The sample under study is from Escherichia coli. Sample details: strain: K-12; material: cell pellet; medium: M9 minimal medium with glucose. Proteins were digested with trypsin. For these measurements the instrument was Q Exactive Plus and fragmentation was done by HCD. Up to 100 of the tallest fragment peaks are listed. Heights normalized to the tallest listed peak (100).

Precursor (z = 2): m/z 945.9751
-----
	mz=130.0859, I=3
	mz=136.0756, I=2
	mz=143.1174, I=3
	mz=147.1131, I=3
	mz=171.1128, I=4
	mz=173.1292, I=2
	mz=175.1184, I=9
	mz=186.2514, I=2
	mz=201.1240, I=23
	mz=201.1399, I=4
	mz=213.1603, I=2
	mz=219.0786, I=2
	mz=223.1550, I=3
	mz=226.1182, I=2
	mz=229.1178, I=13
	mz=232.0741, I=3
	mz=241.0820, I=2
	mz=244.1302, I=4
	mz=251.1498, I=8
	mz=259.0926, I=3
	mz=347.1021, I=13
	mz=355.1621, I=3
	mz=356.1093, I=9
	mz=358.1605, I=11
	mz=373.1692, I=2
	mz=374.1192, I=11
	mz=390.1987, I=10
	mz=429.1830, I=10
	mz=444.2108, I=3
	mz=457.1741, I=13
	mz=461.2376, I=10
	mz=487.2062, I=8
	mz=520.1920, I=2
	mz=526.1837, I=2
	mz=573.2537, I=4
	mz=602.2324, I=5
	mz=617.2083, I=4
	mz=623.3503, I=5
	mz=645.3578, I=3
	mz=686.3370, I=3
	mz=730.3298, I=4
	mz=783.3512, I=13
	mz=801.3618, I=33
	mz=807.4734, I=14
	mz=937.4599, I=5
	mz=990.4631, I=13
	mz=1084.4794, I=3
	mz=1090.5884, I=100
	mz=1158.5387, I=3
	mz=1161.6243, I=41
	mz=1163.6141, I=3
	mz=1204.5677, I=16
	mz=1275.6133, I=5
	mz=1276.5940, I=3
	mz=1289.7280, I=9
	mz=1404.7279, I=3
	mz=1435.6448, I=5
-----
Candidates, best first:
* DIEEDKAPADLASTFLR (prob. 99%)
Modified residues: none | Precursor mass error: -0.8 ppm | Cleavages seen: 9 of 16 | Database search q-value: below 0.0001 | Protein match: Cytoskeleton protein RodZ (rodZ, Q7ABM8) | Position in protein: 46-62 | Protein's organism: Escherichia coli | Measured neutral mass: 1889.936 Da | Residues whose order the peaks leave open: D1-I2, P8-D10, L11-A12, S13-L16
Interpreted peaks: y1 175.1184 | a2 201.1240 | b2 229.1178 | internal-EE-H2O 241.0820 | internal-DK 244.1302 | internal-EE 259.0926 | internal-APAD 355.1621 | internal-EED-H2O 356.1093 | b3 358.1605 | internal-EDK 373.1692 | internal-EED 374.1192 | internal-EDKA 444.2108 | b4 487.2062 | b5 602.2324 | y5 623.3503 | y12++ 645.3578 | b6 730.3298 | b7-H2O 783.3512 | b7 801.3618 | y7 807.4734 | prec-NH3++ 937.4599 | b10 1084.4794 | y10 1090.5884 | y11 1161.6243 | y12 1289.7280 | y13 1404.7279